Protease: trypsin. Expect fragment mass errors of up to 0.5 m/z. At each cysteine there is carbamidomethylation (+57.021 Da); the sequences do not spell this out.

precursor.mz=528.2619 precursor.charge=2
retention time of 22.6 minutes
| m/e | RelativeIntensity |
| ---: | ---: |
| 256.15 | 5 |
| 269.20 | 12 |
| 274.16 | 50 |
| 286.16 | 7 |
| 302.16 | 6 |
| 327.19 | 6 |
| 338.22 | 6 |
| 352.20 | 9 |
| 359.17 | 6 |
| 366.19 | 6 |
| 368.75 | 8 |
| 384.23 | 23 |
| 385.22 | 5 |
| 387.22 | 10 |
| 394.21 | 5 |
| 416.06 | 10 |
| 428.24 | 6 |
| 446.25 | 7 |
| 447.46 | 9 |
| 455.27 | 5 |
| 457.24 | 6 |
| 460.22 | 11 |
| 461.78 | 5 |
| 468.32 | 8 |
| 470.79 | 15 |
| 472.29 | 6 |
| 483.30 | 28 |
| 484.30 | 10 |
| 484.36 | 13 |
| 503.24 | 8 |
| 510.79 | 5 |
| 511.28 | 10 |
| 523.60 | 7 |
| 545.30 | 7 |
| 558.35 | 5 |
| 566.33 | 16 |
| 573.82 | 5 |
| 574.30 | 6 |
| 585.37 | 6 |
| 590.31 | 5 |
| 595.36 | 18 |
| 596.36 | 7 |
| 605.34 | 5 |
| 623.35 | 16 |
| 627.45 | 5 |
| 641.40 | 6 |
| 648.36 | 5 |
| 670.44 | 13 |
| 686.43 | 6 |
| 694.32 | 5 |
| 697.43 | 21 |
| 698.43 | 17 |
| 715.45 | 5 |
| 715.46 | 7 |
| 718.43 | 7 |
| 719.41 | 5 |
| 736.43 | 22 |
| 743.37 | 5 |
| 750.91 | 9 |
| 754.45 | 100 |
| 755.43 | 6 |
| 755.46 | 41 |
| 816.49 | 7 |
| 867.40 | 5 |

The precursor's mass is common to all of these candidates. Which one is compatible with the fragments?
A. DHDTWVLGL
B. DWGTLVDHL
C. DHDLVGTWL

Which one? B, DWGTLVDHL.

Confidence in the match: secure, 99%
Explained peaks:
y2: 269.20
a2: 274.16
b2: 302.16
b3: 359.17
y3-H2O: 366.19
y7-H2O(2+): 368.75
y3: 384.23
y3 isotope: 385.22
b4: 460.22
y8(2+): 470.79
y4: 483.30
y4 isotope: 484.30
a5: 545.30
y6: 697.43
y7-H2O: 736.43
y7: 754.45
y7 isotope: 755.43